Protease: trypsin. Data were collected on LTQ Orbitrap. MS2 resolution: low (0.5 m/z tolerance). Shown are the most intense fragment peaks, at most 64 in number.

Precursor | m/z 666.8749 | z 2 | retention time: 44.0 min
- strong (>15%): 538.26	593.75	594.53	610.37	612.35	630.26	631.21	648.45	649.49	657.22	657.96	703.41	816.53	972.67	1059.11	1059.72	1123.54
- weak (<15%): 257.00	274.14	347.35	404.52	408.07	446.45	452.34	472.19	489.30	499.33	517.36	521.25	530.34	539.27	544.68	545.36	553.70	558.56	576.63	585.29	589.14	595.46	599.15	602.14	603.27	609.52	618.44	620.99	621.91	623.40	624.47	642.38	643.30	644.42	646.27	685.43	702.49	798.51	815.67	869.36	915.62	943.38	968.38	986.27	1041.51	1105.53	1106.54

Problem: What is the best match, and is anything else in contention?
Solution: LC[+57.0215]SGVLGTVVHGK[+6.0201] (confidence 99%)

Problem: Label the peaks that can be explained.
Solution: 274.14 = b(2), 347.35 = y(3), 446.45 = y(4), 489.30 = a(5), 499.33 = b(5)-H2O, 517.36 = b(5), 530.34 = y(11)++, 545.36 = y(5), 610.37 = y(12)++, 612.35 = b(6)-H2O, 630.26 = b(6), 631.21 = b(6) isotope, 646.27 = y(6), 657.96 = prec-H2O++, 685.43 = y(7)-H2O, 703.41 = y(7), 798.51 = y(8)-H2O, 816.53 = y(8), 869.36 = b(9)-H2O, 915.62 = y(9), 972.67 = y(10), 1059.72 = y(11), 1105.53 = b(11)-H2O, 1123.54 = b(11)

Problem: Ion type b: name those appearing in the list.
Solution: b2, b5, b6 and b11.